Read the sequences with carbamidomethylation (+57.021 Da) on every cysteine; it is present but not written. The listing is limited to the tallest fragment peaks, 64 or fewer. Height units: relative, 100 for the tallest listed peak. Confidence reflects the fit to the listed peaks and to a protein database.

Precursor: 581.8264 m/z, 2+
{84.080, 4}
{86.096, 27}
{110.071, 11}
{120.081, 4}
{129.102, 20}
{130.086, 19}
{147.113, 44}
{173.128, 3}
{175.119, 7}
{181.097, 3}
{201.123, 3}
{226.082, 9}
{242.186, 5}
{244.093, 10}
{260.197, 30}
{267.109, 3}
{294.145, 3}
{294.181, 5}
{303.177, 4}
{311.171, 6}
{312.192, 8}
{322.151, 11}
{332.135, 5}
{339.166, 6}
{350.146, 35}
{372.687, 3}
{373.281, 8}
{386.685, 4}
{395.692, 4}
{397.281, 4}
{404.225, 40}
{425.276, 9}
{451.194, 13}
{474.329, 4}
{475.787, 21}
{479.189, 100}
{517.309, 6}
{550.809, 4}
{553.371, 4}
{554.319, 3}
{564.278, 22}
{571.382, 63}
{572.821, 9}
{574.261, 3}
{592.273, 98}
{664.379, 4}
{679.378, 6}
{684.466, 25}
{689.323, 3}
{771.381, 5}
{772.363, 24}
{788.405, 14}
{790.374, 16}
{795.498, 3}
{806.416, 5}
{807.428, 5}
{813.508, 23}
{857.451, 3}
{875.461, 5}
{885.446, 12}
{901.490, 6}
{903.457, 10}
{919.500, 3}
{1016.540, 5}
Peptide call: (pyro)-ETHEIPTLLK [fair, 65%]
Neutral mass: 1161.638 Da
Ions assigned: 147.11 y1+; 260.20 y2+; 373.28 y3+; 474.33 y4+; 571.38 y5+; 684.47 y6+; 813.51 y7+; 475.79 y8++; 350.15 b3+; 479.19 b4+; 592.27 b5+; 689.32 b6+; 790.37 b7+; 395.69 b7++; 903.46 b8+; 1016.54 b9+; 129.10 y1-H2O+; 130.09 y1-NH3+; 242.19 y2-H2O+; 553.37 y5-H2O+; 795.50 y7-H2O+; 517.31 y9-H2O++; 332.14 b3-H2O+; 574.26 b5-H2O+; 772.36 b7-H2O+; 386.69 b7-H2O++; 885.45 b8-H2O+; 322.15 a3+; 451.19 a4+; 564.28 a5+; 875.46 a8+; 572.82 precursor-H2O++; 267.11 int. HE; 294.18 int. IPT-H2O; 312.19 int. IPT; 425.28 int. IPTL; 84.08 imm. K-NH3; 86.10 imm. L/I; 110.07 imm. H

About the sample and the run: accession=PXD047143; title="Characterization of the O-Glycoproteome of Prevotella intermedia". Sample source (organism): Prevotella intermedia ATCC 25611 = DSM 20706. Recorded for this sample: strain: ATCC 25611. enzyme=trypsin. Analysis was carried out on Orbitrap Fusion Lumos.